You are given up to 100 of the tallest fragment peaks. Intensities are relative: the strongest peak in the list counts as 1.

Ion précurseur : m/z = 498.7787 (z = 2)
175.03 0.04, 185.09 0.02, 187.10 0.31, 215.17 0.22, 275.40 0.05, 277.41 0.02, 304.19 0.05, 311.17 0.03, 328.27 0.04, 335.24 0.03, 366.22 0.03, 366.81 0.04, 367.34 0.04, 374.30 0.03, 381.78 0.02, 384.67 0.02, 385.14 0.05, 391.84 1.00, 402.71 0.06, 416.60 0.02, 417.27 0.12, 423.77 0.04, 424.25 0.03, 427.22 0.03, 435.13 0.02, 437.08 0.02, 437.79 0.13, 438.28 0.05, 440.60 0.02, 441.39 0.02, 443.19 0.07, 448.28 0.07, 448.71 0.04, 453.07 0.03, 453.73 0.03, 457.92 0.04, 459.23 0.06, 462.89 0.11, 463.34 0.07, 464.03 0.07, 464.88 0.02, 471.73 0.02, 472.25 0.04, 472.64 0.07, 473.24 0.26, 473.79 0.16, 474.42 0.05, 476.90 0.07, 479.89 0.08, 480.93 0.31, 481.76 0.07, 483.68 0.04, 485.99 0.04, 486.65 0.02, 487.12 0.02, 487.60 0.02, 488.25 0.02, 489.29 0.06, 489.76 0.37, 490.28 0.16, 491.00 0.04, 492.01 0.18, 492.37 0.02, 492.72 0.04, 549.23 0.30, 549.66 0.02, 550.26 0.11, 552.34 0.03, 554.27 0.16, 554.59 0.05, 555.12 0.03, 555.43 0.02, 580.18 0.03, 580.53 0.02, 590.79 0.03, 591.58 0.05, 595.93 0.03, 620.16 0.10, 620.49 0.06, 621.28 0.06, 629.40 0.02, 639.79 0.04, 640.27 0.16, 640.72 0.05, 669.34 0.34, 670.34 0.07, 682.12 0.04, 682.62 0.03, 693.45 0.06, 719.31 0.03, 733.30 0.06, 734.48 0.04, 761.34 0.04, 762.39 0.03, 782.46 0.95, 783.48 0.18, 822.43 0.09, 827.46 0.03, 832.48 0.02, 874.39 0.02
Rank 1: TILDHLER (99%)
Chemical formula: C43H73N13O14
Backbone bonds with an ion: 6 of 7
Precursor neutral mass: 995.543 Da
Order not fixed by the main ion series: T1-I2
Ion assignments: 391.84 -> y6++; 782.46 -> y6+; 489.76 -> precursor-H2O++; 669.34 -> y5+; 187.10 -> a2+; 215.17 -> b2+; 783.48 -> y6+ iso1; 554.27 -> y4+; 417.27 -> y3+; 822.43 -> b7+; 670.34 -> y5+ iso1; 443.19 -> b4+; 693.45 -> b6+; 304.19 -> y2+; 328.27 -> b3+; 175.03 -> y1+

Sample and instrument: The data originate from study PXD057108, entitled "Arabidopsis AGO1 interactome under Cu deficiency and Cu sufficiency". The sample originates from Arabidopsis thaliana. Sample conditions: strain: Col-0; material: seedlings; time: 12 days growth; extract: Strep-Tactin affinity purification of TST-AGO1 complexes. Protease used: trypsin. Spectra were acquired by CID fragmentation; the instrument was Orbitrap Fusion. The fragment scans are low resolution (about ±0.5 m/z).